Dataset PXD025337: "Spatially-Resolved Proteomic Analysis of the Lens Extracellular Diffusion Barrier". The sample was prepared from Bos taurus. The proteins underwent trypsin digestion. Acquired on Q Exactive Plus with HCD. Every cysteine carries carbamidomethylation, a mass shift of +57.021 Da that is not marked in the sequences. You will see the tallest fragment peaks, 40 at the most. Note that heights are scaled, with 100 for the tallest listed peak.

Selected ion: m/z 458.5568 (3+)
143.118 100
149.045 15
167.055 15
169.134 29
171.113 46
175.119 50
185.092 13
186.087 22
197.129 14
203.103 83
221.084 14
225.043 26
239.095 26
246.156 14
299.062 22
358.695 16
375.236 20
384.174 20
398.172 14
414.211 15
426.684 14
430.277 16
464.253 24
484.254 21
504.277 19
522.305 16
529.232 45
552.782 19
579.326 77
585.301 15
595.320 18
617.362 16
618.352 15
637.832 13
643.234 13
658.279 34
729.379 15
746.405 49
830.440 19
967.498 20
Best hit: ERQDEHGFISR (prob. 99%)
Modifications: none | Molecular formula: C57H88N20O20 | Calculated mass: 1372.6484 Da | Matched intensity: 29% | Bonds covered: 7 of 10 | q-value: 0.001 | From protein: Alpha-crystallin B chain (CRYAB, P02510) | Position in protein: 106-116 | Measured neutral mass: 1372.649 Da | Specificity: one end was not made by the enzyme | Residues the ladder does not order: E1-Q3, I9-S10
Fragment assignments:
175.12 y1
358.70 y6(2+)
375.24 y3
398.17 b6(2+)
414.21 b3
426.68 b7(2+)
522.31 y4
529.23 b4
579.33 y5
658.28 b5